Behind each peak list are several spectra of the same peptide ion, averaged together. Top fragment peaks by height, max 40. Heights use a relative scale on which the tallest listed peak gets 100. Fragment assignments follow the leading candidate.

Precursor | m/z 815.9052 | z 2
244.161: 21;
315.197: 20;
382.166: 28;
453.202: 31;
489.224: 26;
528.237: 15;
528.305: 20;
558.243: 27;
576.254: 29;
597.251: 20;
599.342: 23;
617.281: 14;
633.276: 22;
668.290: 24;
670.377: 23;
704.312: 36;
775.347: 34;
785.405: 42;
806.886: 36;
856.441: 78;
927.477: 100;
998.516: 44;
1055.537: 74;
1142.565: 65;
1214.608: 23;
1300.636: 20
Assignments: y2 +PK 244.161, y3 +A 315.197, y6 +AAA 528.305, y7 +A 599.342, y8 +A 670.377, y9 +D 785.405, y10 +A 856.441, y11 +A 927.477, y12 +A 998.516, y13 +G 1055.537, y14 +S 1142.565, y16 +SA 1300.636, b6 489.224, b7 +S 576.254, b8 +G 633.276, b9 +A 704.312, b10 +A 775.347, b7-H2O 558.243, parent-H2O++ 806.886
First choice: ASTASASGAAADAAAAAAPK (99%)
Modified residues: none
Formula: C66H111N21O27
Cleavages seen: 12 of 19
Residues the ladder does not order: A1-A4, S5-A6, P19-K20

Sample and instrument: The sample originates from Zea mays. For these spectra the fragmentation method was CID.